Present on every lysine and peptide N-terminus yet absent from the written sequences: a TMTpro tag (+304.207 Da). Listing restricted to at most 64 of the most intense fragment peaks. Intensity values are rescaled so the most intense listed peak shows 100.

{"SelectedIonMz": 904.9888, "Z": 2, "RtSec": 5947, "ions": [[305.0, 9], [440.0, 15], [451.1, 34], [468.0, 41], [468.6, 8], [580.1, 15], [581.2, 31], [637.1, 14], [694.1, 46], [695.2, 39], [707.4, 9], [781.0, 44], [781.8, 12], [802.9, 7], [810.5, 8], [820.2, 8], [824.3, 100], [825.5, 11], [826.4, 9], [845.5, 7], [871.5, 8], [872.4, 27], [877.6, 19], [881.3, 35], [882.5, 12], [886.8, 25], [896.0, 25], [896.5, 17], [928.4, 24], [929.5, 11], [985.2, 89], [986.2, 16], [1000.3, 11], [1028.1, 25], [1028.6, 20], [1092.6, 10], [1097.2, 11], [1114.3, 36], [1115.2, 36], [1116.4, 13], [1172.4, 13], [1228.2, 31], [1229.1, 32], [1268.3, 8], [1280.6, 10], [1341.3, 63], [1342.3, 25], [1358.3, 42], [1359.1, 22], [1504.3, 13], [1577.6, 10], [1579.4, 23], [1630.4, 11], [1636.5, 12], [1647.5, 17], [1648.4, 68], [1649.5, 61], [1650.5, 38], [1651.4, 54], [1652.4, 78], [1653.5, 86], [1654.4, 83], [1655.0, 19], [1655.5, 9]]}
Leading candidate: YLNEGFSGGEK
Estimated confidence: confident, 99%
PTMs: only the fixed ones
Monoisotopic mass: 1807.9602 Da
Error: +1.6 ppm
Intensity explained: 49%
Backbone bonds with an ion: 10 of 10
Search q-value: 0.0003
Neutral mass: 1807.963 Da
Order taken from the database: none
Interpreted peaks: a1+ (440.0); y1+ (451.1); b1+ (468.0); y2+ (580.1); b2+ (581.2); y3+ (637.1); y4+ (694.1); y5+ (781.0); y5+ isotope (781.8); b4+ (824.3); b4+ isotope (825.5); b5+ (881.3); b5+ isotope (882.5); p-H2O++ (896.0); p-NH3++ (896.5); y6+ (928.4); y6+ isotope (929.5); y7+ (985.2); y7+ isotope (986.2); b6+ (1028.1); b7-H2O+ or y8-NH3+ (1097.2); y8+ (1114.3); b8+ (1172.4); y9+ (1228.2); y10+ (1341.3); y10+ isotope (1342.3); b10+ (1358.3); b10+ isotope (1359.1)

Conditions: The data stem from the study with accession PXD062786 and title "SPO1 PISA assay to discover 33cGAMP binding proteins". The sample is from Bacillus phage SPO1. Experimental condition: material: phage-infected cell lysate; extract: soluble protein after heat treatment (PISA); multiplexed conditions: buffer control, 3′3′-cGAMP 200 µM, 3′3′-cGG 200 µM; heat gradient 48–58 °C. Protease: trypsin. For these measurements the instrument was Orbitrap Eclipse and fragmentation was done by CID. Expect fragment mass errors of up to 0.5 m/z.